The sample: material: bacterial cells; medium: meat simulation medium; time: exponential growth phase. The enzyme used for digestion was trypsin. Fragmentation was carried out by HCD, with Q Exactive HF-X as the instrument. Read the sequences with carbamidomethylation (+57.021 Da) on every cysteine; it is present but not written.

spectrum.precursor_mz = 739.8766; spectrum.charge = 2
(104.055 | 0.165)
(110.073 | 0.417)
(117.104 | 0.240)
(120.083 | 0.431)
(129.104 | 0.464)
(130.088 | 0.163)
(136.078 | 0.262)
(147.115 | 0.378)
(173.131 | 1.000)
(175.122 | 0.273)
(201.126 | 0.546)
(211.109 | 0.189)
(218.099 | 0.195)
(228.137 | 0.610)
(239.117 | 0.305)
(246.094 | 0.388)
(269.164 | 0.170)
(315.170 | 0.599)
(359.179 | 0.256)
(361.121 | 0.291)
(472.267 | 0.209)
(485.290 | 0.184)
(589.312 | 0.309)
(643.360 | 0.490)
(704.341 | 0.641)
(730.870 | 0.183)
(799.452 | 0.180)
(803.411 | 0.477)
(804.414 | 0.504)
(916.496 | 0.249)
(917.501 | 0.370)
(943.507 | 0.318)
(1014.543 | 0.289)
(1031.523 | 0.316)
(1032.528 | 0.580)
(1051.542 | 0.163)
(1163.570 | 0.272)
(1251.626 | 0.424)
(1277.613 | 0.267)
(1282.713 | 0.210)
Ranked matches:
#1 VQAEYEQELLEK (0.90)
Mods: none
Theoretical neutral mass: 1477.7300 Da
Error: +5.8 ppm
Bonds covered: 3 of 11
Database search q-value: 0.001
Precursor neutral mass: 1477.739 Da
Stretches of unproven order: V1-Q2, A3-E4, Y5-E11
Peak identities: 147.115 y1, 1051.542 y8, 1251.626 y10, 228.137 b2, 130.088 y1-NH3, 485.290 y4-NH3, 1163.570 y9-NH3, 211.109 b2-NH3, 730.870 p-H2O(2+), 136.078 imm(Y)